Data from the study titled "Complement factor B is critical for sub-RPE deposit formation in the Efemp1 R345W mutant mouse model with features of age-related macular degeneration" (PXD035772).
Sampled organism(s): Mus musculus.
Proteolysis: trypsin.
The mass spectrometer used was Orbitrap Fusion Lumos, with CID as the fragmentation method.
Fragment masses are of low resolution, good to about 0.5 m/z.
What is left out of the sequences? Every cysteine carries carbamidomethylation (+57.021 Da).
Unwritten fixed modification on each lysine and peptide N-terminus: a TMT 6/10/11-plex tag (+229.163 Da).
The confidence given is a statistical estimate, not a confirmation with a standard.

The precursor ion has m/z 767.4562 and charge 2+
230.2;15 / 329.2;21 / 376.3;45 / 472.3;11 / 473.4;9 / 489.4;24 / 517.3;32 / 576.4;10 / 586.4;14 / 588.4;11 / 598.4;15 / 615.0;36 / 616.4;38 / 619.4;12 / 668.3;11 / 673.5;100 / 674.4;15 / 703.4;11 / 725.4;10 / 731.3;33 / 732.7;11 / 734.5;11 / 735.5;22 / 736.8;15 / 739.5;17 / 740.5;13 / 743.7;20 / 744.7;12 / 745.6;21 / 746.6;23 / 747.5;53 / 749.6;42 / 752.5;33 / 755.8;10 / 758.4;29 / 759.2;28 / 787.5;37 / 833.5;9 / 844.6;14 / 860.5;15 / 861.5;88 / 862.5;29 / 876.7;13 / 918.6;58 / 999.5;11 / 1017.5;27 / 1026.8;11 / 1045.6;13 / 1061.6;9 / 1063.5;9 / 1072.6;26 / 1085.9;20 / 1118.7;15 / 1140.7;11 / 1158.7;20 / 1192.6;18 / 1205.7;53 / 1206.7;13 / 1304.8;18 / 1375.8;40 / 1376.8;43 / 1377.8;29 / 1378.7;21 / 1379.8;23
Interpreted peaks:
y1 376.3
y3 576.4
y4 673.5
y5 787.5
y6 918.6
y8 1118.7
y9 1205.7
b1 329.2
b3 517.3
b4 616.4
b5 747.5
b6 861.5
b8 1045.6
b9 1158.7
b4-H2O 598.4
b9-H2O 1140.7
a4 588.4
a6 833.5
y2 or a3 489.4
y7 or a8 1017.5
p-H2O(2+) 758.4
y4 M+1 674.4
b6 M+1 862.5
y9 M+1 1206.7
Peptide: VSTVMNPSIK
Conf.: near certain
Could also be: none in contention
Matched intensity: 50% | Bond coverage: 9 of 9 | From protein: Prolactin-induced protein (Sval2, Q99N75) | Species: Mus musculus